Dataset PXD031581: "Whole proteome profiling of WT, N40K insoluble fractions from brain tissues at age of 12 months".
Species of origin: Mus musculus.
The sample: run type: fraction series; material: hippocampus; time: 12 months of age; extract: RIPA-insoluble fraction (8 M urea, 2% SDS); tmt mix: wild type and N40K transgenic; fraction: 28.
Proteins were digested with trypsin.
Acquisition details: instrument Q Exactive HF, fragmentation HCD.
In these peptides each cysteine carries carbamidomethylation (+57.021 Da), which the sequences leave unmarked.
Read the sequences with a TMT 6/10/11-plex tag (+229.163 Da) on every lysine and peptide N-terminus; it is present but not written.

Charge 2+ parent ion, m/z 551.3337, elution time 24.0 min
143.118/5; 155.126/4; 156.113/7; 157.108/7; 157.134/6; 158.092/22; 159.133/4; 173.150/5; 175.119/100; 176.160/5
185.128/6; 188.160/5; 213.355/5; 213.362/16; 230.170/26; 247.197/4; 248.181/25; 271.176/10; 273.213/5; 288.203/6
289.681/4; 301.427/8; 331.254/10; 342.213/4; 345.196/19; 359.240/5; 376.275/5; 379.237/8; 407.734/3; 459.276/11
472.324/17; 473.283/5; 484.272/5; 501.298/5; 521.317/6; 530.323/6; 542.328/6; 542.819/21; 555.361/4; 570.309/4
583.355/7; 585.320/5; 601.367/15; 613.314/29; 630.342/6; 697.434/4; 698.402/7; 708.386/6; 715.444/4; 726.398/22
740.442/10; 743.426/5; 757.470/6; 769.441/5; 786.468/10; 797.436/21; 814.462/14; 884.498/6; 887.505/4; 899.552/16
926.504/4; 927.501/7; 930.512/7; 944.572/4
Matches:
1. DRELALR	99%
Mods: only the fixed ones
Formula: C44[13C]4H85N14[15N]O14
Calculated monoisotopic mass: 1100.6505 Da
Bond coverage: 6 of 6
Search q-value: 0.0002
Protein match: Unconventional myosin-VI (Myo6, Q64331)
Protein's organism: Mus musculus
Assigned peaks:
ion	m/z
y(1)+ +R	175.119
y(2)+ +L	288.203
y(3)+ +A	359.240
y(4)+ +L	472.324
y(5)+ +E	601.367
y(6)+ +R	757.470
y(6)++	379.237
b(1)+ +D	345.196
b(2)+ +R	501.298
b(3)+ +E	630.342
b(4)+ +L	743.426
b(5)+ +A	814.462
b(5)++	407.734
y(1)-H2O+	157.108
y(1)-NH3+	158.092
y(2)-NH3+	271.176
y(3)-NH3+	342.213
y(5)-H2O+	583.355
y(6)-NH3+	740.442
b(2)-NH3+	484.272
b(3)-NH3+	613.314
b(4)-NH3+	726.398
b(5)-NH3+	797.436
a(5)+	786.468
precursor-H2O++	542.328
precursor-NH3++	542.819
int. LA-CO	157.134
int. LA	185.128
intact tag	230.170